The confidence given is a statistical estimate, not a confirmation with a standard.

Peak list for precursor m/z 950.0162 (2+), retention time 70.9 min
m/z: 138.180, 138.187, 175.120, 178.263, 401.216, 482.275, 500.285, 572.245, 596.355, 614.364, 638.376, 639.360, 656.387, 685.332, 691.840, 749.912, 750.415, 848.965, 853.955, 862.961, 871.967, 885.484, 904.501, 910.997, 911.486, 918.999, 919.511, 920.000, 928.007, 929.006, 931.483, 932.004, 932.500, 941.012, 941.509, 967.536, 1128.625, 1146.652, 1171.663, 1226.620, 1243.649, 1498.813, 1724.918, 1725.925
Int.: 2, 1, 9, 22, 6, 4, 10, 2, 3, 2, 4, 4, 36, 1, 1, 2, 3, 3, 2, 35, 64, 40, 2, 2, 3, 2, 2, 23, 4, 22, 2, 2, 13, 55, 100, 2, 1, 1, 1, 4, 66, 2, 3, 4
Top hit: RVGGATYQVPVDVRPER
Match probability: 0.90
Mods: none; Elemental formula: C82H135N27O25; Calculated monoisotopic mass: 1898.0122 Da; Mass error: +2.9 ppm; Matched intensity: 74%; Cleavages seen: 6 of 16; From protein: Small ribosomal subunit protein uS7 (rpsG, Q2K9M0); Location: 79-95
Assigned peaks:
  175.120 y1
  401.216 y3
  482.275 int VRPE
  638.376 y5-H2O
  639.360 y5-NH3
  656.387 y5
  749.912 b14++
  750.415 b14++ iso1
  853.955 b16-H2O++
  862.961 b16++
  871.967 y16++
  904.501 a9
  932.500 b9
  941.012 prec-H2O++
  941.509 prec-NH3++
  967.536 y8
  1128.625 b11
  1226.620 b12-NH3
  1243.649 b12
  1498.813 b14
  1724.918 b16
  1725.925 b16 iso1

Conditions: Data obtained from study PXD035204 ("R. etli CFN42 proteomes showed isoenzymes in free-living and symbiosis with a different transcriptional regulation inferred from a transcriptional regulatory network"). Taxonomy: Rhizobium etli CFN 42. Sample details: strain: CFN42; material: bacteroids from root nodules; setting: symbiosis with Phaseolus vulgaris; time: 18 days post-inoculation. Cleavage enzyme: trypsin. The instrument was LTQ, and the fragmentation method was HCD.